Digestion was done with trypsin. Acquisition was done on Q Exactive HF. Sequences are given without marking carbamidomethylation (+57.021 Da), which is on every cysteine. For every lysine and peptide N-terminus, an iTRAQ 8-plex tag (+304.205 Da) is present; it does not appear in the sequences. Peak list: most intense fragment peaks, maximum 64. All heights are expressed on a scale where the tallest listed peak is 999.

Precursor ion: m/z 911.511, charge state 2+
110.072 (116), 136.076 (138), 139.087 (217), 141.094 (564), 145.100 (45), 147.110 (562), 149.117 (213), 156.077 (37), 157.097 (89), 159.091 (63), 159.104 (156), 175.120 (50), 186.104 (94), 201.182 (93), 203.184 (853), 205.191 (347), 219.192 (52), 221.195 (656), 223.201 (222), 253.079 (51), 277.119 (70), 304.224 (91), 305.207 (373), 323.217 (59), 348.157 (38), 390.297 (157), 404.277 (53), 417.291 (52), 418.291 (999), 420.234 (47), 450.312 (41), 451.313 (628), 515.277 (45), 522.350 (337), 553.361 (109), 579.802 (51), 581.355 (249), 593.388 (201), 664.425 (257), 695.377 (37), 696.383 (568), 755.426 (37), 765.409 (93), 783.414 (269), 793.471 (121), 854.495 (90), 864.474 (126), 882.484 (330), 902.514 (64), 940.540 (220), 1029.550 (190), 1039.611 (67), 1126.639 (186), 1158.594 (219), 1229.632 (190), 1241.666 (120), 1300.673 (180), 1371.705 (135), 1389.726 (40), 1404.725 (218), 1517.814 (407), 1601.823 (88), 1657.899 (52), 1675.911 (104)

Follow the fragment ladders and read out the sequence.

Given a precursor m/z of 911.511 and a charge of 2+, the neutral mass equals 1821.007 Da.

The y ladder begins at 19.018 (water plus a proton) and is read from the C-terminus:
y1 451.313: +432.295 = K(+304.21)
y2 522.350: +71.037 = A
y3 593.388: +71.038 = A
y4 664.425: +71.037 = A
y5 793.471: +129.046 = E
y6 940.540: +147.069 = F
y7 1039.611: +99.071 = V
y8 1126.639: +87.028 = S
y9 1241.666: +115.027 = D
y10 1404.725: +163.059 = Y
Subtract the last y ion from the whole peptide (MH+): 417.29 = L/I with the terminal +304.21

Beginning at a proton (1.007), read the b ions from the N-terminus:
b1 418.291: +417.284 = L/I with the terminal +304.21
b2 581.355: +163.064 = Y
b3 696.383: +115.028 = D
b4 783.414: +87.031 = S
b5 882.484: +99.070 = V
b6 1029.550: +147.066 = F
b7 1158.594: +129.044 = E
b8 1229.632: +71.038 = A
b9 1300.673: +71.041 = A
b10 1371.705: +71.032 = A
Gap between the last b ion and the whole peptide (MH+, less water): 432.30 = K(+304.21)

The match is LYDSVFEAAAK (calculated mass 1821.013 Da). The steps do not tell L from I, so the letters chosen there are not shown by the ladders.

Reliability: firm, 99%
Assigned peaks:
m/z 136.076: imm Y
m/z 277.119: int FE
m/z 390.297: a1
m/z 418.291: b1
m/z 451.313: y1
m/z 522.350: y2
m/z 553.361: a2
m/z 581.355: b2
m/z 593.388: y3
m/z 664.425: y4
m/z 696.383: b3
m/z 755.426: a4
m/z 765.409: b4-H2O
m/z 783.414: b4
m/z 793.471: y5
m/z 854.495: a5
m/z 864.474: b5-H2O
m/z 882.484: b5
m/z 902.514: precursor-H2O(2+)
m/z 940.540: y6
m/z 1029.550: b6
m/z 1039.611: y7
m/z 1126.639: y8
m/z 1158.594: b7
m/z 1229.632: b8
m/z 1241.666: y9
m/z 1300.673: b9
m/z 1371.705: b10
m/z 1404.725: y10